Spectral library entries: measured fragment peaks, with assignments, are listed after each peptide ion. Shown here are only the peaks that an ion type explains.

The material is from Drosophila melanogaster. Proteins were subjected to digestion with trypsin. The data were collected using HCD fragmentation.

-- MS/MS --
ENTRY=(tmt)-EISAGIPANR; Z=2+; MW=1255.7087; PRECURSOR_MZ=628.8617
102.055;4 <immonium E>
112.087;14 <immonium R-NH3>
141.102;22 <internal PA-CO>
158.092;23 <y_1-NH3>
169.097;38 <internal PA>
175.119;51 <y_1>
186.087;7 <internal AN>
201.124;4 <internal IS>
216.098;12 <internal SAG>
230.170;100 <tag ion>
272.135;34 <y_2-NH3>
283.140;29 <internal PAN>
289.162;5 <y_2>
329.182;9 <internal ISAG>
331.218;44 <a_1>
343.172;9 <y_3-NH3>
359.212;67 <b_1>
360.199;4 <y_3>
440.225;50 <y_4-NH3>
444.301;8 <a_2>
457.252;34 <y_4>
472.297;24 <b_2>
531.332;5 <a_3>
541.319;10 <b_3-H2O>
559.329;30 <b_3>
612.356;6 <b_4-H2O>
687.388;85 <b_5>
698.396;7 <y_7>
772.477;12 <a_6>
785.428;10 <y_8>
800.471;10 <b_6>
898.510;10 <y_9>
How sure: secure

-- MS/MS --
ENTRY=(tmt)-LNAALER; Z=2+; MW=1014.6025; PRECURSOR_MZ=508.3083
102.055;12 <immonium E>
112.087;16 <immonium R-NH3>
157.109;4 <y_1-H2O>
157.134;11 <internal AL-CO>
158.092;27 <y_1-NH3>
175.119;100 <y_1>
185.128;9 <internal AL>
186.087;23 <internal NA>
215.139;9 <internal LE-CO>
230.170;90 <tag ion>
243.134;11 <internal LE>
256.166;3 <internal AAL>
257.124;26 <internal NAA>
286.151;3 <y_2-H2O>
287.135;18 <y_2-NH3>
304.162;7 <y_2>
315.258;16 <a_1>
343.254;22 <b_1>
370.209;8 <internal NAAL>
400.219;8 <y_3-NH3>
417.245;5 <y_3>
429.302;7 <a_2>
457.297;45 <b_2>
471.257;3 <y_4-NH3>
488.283;6 <y_4>
500.340;31 <a_3>
528.334;79 <b_3>
559.320;7 <y_5>
571.377;20 <a_4>
582.346;4 <b_4-NH3>
599.372;54 <b_4>
656.337;8 <y_6-NH3>
673.363;13 <y_6>
684.462;5 <a_5>
712.457;9 <b_5>
841.499;2 <b_6>
How sure: secure

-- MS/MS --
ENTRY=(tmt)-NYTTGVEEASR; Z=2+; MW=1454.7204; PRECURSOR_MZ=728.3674
102.055;8 <immonium E>
136.076;9 <immonium Y>
158.093;14 <y_1-NH3>
175.119;37 <y_1>
230.170;100 <tag ion>
245.124;14 <y_2-NH3>
258.146;5 <internal TGV>
316.161;6 <y_3-NH3>
316.218;16 <a_1>
333.188;10 <y_3>
344.213;21 <b_1>
462.232;14 <y_4>
479.282;11 <a_2>
507.278;15 <b_2>
608.325;9 <b_3>
748.385;12 <b_5-H2O>
766.395;18 <b_5>
How sure: secure

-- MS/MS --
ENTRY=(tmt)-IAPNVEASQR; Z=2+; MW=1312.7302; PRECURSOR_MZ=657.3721
112.087;7 <immonium R-NH3>
141.102;2 <internal AP-CO>
158.093;10 <y_1-NH3>
159.077;2 <internal AS>
169.097;3 <internal AP>
175.119;40 <y_1>
184.108;2 <internal PN-CO>
186.124;2 <internal NV-CO>
201.087;3 <internal EA>
212.103;15 <internal PN>
214.119;2 <internal NV>
216.098;5 <internal SQ>
229.119;2 <internal VE>
230.171;100 <tag ion>
283.141;4 <internal APN>
286.151;6 <y_2-NH3>
303.178;4 <y_2>
311.172;10 <internal PNV>
315.260;32 <a_1>
343.255;44 <b_1>
373.183;3 <y_3-NH3>
382.209;4 <internal APNV>
386.297;7 <a_2>
390.211;4 <y_3>
414.292;38 <b_2>
440.215;8 <internal PNVE>
444.222;3 <y_4-NH3>
461.248;23 <y_4>
511.252;9 <internal PNVEA>
590.290;5 <y_5>
597.392;2 <a_4>
625.388;27 <b_4>
648.861;2 <p-NH3++>
689.358;5 <y_6>
696.462;8 <a_5>
724.457;14 <b_5>
786.376;6 <y_7-NH3>
803.404;6 <y_7>
825.509;4 <a_6>
853.500;17 <b_6>
883.428;6 <y_8-NH3>
900.455;43 <y_8>
924.538;6 <b_7>
953.483;3 <y_9-H2O>
954.465;4 <y_9-NH3>
971.493;43 <y_9>
1011.571;4 <b_8>
How sure: secure

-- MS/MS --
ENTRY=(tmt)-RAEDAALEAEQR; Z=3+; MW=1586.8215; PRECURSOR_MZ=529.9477
101.071;16 <immonium Q>
102.055;35 <immonium E>
112.087;16 <immonium R-NH3>
157.109;7 <y_1-H2O>
157.134;8 <internal AL-CO>
158.092;29 <y_1-NH3>
173.092;13 <internal AE-CO>
175.119;100 <y_1>
183.077;5 <internal AE-H2O>
185.129;5 <internal AL>
201.087;14 <internal AE>
215.139;9 <internal LE-CO>
230.170;57 <tag ion>
240.098;11 <internal EQ-H2O>
243.134;14 <internal LE>
258.108;8 <internal EQ>
285.167;7 <b_3-NH3++>
286.151;25 <y_2-NH3>
293.679;19 <b_3++>
303.178;57 <y_2>
314.171;7 <internal ALE>
351.193;58 <b_4++>
386.711;14 <b_5++>
422.230;12 <b_6++>
440.282;14 <b_2-NH3>
478.772;9 <b_7++>
503.257;35 <y_4>
543.294;8 <b_8++>
569.324;15 <b_3-NH3>
586.352;6 <b_3>
614.289;8 <y_5-H2O>
632.300;26 <y_5>
684.352;43 <b_4-NH3>
701.379;30 <b_4>
745.385;10 <y_6>
755.391;17 <b_5-NH3>
772.416;17 <b_5>
815.458;16 <a_6>
816.420;8 <y_7>
826.427;12 <b_6-NH3>
843.453;22 <b_6>
887.458;11 <y_8>
956.538;5 <b_7>
How sure: secure